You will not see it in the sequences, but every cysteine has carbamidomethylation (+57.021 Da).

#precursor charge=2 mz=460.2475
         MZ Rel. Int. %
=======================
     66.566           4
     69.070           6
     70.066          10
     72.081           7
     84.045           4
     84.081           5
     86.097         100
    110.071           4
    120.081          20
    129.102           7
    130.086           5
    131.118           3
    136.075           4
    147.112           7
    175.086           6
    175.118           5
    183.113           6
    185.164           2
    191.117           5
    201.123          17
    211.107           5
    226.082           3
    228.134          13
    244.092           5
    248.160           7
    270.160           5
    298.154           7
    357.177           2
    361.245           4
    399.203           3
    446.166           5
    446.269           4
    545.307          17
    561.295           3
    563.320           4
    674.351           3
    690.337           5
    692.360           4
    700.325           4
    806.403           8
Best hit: INEW[Oxidation]LTK
Confidence: probable, 90%
Runners-up: none
Formula: C42H66N10O13; Error: -0.7 ppm; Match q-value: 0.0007; Organism: Mus musculus; Measured neutral mass: 918.480 Da
Ions assigned: 147.112 is y1 +K, 248.160 is y2 +T, 361.245 is y3 +L, 563.320 is y4 +W[Oxidation], 692.360 is y5 +E, 806.403 is y6 +N, 228.134 is b2 +IN, 357.177 is b3 +E, 129.102 is y1-H2O, 130.086 is y1-NH3, 545.307 is y4-H2O, 674.351 is y5-H2O, 211.107 is b2-NH3, 226.082 is NE-H2O internal, 244.092 is NE internal, 446.166 is NEW[Oxidation] internal, 84.045 is immonium E-H2O, 84.081 is immonium K-NH3, 86.097 is immonium L/I

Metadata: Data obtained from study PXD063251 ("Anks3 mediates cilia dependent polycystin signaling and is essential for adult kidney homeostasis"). Material from Mus musculus was analysed. The sample: strain: Pkd1 flox/flox; Pax8rtTA; TetOCre; material: primary kidney cell culture; extract: anti-Anks3 immunoprecipitate, 75 kDa gel band. Enzymatic digestion was performed using trypsin. The instrument was Q Exactive Plus.